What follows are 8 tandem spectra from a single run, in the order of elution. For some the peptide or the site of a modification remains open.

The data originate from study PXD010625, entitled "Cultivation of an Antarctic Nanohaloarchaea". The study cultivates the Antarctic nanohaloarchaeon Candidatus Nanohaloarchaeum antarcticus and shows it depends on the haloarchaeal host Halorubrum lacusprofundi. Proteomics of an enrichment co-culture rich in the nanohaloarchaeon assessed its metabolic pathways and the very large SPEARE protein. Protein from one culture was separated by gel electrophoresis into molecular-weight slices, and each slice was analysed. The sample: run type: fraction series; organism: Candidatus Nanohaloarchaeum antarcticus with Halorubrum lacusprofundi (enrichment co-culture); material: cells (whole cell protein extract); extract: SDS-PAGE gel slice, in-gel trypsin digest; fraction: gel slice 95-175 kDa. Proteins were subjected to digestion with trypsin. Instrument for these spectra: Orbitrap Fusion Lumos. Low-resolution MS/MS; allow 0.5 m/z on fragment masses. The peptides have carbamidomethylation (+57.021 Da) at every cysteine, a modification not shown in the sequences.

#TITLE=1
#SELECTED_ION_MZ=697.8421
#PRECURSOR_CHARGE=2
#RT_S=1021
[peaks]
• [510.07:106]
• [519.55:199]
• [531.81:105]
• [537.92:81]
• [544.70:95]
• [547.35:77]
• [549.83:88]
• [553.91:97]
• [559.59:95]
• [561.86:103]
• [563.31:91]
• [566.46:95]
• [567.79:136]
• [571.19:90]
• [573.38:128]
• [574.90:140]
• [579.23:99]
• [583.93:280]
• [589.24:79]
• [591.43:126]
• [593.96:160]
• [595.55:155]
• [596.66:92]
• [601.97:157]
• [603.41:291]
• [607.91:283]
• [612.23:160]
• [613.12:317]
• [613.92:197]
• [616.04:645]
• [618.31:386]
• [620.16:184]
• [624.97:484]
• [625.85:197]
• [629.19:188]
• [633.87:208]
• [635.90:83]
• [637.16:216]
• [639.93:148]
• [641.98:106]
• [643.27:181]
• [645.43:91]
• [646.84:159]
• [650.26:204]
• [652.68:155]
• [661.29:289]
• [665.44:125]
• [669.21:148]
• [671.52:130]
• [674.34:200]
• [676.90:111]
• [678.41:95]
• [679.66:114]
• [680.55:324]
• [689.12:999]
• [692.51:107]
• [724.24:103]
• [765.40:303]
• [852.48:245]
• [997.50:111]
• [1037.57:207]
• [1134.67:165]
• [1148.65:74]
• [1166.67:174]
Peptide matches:
1) EVEGQSPNRHNK	0.90
Theoretical neutral mass: 1393.6698 Da | Error: -0.1 ppm | Observed mass: 1393.670 Da
What each peak is: 765.40: y6, 852.48: y7, 1037.57: y9, 519.55: y9++, 1166.67: y10, 997.50: b9, 1134.67: b10, 624.97: b11++, 1148.65: y10-H2O, 612.23: b6-H2O, 689.12: parent-H2O++

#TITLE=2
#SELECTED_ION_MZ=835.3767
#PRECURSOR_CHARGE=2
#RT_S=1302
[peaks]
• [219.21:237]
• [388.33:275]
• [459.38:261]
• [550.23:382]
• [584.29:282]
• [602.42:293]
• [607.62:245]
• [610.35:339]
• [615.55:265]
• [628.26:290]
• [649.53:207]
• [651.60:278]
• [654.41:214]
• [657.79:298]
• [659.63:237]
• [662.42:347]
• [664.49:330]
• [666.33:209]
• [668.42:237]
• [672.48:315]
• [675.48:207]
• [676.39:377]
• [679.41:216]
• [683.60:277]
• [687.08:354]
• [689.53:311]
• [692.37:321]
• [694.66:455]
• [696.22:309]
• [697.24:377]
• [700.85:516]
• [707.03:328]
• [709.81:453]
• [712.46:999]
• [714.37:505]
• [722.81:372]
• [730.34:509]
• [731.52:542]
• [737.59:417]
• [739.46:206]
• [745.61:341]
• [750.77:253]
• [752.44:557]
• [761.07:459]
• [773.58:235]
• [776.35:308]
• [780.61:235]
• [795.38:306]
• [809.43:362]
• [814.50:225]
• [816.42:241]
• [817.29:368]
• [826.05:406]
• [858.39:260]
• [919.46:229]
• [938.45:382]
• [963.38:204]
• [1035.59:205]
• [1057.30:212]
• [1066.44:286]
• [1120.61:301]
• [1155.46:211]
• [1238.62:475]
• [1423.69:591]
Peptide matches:
1) FVGQGDKEGSDGMSQK	0.90
Theoretical neutral mass: 1668.7413 Da | Error: -1.5 ppm | Observed mass: 1668.739 Da
What each peak is: 550.23: y5, 752.44: y7, 809.43: y8, 938.45: y9, 1066.44: y10, 1238.62: y12, 1423.69: y14, 712.46: y14++, 1120.61: b11, 714.37: b7-H2O, 219.21: a2

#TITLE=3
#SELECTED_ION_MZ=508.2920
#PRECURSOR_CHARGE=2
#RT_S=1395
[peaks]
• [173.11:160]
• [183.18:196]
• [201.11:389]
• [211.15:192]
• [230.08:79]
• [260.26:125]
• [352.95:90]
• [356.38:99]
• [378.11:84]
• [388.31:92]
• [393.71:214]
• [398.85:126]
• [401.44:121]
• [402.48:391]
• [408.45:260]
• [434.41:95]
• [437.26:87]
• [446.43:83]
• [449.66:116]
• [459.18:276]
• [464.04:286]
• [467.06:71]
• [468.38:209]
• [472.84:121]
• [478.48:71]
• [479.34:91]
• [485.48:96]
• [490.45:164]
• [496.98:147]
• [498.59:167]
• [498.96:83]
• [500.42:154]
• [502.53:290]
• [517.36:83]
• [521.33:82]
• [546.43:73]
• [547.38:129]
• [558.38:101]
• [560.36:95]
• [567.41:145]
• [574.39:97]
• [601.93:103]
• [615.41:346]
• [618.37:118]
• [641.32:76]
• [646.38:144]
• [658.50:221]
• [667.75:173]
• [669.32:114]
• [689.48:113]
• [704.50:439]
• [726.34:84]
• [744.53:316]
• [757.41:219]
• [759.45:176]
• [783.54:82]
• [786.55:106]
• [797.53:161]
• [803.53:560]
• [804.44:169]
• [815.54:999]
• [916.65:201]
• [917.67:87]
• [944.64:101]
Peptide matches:
1) AEAELNKLK	0.98
Theoretical neutral mass: 1014.5710 Da | Error: -1.5 ppm | Observed mass: 1014.569 Da
What each peak is: 260.26: y2, 388.31: y3, 615.41: y5, 744.53: y6, 815.54: y7, 408.45: y7++, 944.64: y8, 472.84: y8++, 201.11: b2, 797.53: y7-H2O, 183.18: b2-H2O, 173.11: a2

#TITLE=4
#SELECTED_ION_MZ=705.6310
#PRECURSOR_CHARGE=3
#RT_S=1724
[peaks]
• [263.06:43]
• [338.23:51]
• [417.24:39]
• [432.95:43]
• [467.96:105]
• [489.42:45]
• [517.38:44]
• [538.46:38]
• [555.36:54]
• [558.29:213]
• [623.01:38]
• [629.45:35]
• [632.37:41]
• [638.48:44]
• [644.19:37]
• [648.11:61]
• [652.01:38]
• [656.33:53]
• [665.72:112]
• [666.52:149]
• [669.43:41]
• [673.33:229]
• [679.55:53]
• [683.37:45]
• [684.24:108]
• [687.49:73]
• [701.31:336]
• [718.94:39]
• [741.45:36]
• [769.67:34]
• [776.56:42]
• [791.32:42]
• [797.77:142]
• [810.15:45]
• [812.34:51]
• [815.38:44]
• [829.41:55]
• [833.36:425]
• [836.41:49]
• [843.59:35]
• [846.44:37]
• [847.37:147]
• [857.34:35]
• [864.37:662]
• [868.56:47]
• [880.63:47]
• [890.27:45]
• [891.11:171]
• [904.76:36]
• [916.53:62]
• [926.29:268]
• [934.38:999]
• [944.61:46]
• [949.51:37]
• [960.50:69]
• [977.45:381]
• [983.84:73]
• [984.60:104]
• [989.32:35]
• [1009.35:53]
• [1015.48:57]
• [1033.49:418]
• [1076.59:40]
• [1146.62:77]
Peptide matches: unknown
Observed mass: 2113.871 Da

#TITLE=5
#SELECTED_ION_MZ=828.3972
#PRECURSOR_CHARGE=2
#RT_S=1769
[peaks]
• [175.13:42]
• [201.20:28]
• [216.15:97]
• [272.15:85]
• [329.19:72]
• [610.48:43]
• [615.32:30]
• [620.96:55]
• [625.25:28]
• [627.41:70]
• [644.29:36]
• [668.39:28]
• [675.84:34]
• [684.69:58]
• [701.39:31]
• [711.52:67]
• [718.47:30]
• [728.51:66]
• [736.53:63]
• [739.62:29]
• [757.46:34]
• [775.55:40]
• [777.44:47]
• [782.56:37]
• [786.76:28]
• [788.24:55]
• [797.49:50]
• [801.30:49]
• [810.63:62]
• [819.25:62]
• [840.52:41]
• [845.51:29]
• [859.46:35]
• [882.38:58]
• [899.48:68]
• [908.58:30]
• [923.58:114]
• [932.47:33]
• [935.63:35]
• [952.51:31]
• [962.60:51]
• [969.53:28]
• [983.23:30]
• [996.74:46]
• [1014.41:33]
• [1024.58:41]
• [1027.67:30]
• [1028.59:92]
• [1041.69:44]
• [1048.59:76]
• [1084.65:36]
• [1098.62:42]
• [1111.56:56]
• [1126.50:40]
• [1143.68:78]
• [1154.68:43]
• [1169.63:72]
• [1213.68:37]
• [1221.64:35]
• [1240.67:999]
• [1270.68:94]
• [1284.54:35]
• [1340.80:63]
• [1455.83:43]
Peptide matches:
1) AESKPDEYEFATLR	0.95
Theoretical neutral mass: 1654.7839 Da | Error: -2.4 ppm | Observed mass: 1654.780 Da
What each peak is: 175.13: y1, 736.53: y6, 899.48: y7, 1028.59: y8, 1143.68: y9, 1240.67: y10, 620.96: y10++, 1455.83: y12, 728.51: y12++, 201.20: b2, 757.46: b7, 718.47: y6-H2O, 1126.50: y9-NH3, 610.48: b6-H2O

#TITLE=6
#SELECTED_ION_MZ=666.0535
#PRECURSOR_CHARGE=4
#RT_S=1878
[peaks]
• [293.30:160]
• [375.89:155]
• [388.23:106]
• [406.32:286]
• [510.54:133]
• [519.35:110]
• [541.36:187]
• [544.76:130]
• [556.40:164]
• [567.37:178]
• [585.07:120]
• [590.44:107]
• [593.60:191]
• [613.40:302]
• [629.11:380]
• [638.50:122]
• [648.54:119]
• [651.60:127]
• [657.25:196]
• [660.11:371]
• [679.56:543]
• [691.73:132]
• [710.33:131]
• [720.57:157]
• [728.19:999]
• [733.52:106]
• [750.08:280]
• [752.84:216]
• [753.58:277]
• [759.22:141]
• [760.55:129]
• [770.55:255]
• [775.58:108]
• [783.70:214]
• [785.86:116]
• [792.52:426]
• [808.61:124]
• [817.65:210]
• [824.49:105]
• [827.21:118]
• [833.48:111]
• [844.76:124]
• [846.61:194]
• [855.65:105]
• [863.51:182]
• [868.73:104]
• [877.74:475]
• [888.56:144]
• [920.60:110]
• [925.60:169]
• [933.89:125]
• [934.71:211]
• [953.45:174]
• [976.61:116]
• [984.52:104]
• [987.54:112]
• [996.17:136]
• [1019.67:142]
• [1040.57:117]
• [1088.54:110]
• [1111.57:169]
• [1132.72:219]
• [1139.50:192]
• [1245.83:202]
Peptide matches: no confident match
Observed mass: 2660.185 Da

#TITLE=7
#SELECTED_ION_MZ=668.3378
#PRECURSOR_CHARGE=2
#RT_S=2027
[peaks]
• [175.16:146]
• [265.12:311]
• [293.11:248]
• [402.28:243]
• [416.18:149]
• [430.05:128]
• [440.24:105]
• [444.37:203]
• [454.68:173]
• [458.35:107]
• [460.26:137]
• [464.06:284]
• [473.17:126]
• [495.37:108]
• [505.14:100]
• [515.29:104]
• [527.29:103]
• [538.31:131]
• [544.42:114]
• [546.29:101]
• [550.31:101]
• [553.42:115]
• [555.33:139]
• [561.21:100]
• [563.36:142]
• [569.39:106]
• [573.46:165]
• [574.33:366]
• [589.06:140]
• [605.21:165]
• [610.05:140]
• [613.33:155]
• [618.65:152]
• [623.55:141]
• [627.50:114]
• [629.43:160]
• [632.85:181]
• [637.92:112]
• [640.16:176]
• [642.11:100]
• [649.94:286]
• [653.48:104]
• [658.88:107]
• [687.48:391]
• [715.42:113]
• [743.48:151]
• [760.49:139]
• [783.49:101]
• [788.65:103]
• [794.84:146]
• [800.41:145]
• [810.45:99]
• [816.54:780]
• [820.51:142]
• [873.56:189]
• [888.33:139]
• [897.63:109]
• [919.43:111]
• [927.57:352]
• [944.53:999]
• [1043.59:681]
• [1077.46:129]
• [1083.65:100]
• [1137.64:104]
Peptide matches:
1) EYVQELNWVR	0.98
Theoretical neutral mass: 1334.6619 Da | Error: -0.6 ppm | Observed mass: 1334.661 Da
What each peak is: 175.16: y1, 460.26: y3, 574.33: y4, 687.48: y5, 816.54: y6, 944.53: y7, 1043.59: y8, 293.11: b2, 265.12: a2

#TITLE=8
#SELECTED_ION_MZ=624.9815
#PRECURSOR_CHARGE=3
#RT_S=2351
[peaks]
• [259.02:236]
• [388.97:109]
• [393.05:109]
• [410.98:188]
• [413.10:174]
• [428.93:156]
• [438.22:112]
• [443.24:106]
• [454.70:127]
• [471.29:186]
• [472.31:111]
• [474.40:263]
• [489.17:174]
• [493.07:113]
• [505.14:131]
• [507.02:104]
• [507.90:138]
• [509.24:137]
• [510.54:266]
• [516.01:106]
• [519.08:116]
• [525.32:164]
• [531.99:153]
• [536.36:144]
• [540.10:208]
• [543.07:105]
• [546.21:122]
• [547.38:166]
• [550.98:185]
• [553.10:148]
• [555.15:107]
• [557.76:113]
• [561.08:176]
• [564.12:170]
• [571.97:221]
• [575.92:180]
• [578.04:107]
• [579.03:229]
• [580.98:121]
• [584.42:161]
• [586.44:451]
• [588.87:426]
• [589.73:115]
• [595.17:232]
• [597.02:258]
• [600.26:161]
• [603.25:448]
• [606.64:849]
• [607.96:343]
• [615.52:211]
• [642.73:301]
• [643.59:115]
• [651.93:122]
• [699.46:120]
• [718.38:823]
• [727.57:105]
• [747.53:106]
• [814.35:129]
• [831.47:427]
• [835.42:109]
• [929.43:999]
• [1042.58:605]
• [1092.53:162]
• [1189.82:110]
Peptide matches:
1) RGTGVDLDDLLDEAIDR	0.99
Theoretical neutral mass: 1871.9225 Da | Error: +0.1 ppm | Observed mass: 1871.923 Da
What each peak is: 474.40: y4, 603.25: y5, 718.38: y6, 831.47: y7, 471.29: b5, 586.44: b6, 699.46: b7, 929.43: b9, 1042.58: b10